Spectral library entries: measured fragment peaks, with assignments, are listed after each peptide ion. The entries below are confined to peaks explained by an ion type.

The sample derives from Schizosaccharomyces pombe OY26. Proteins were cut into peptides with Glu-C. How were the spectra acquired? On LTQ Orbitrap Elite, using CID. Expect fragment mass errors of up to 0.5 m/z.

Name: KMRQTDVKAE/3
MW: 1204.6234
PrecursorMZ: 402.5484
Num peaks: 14
147.98 92 y1
219.05 69 y2
372.18 296 b6-NH3 2+ or b6-H2O 2+
430.37 96 b7 2+
446.25 155 y4
447.23 34 y4 iso1
473.90 168 y8 2+
494.70 80 b8 2+
539.41 999 y9 2+
544.41 33 b4
561.30 46 y5
743.35 40 b6-NH3
842.46 53 b7-NH3
859.48 52 b7
Conf.: 0.99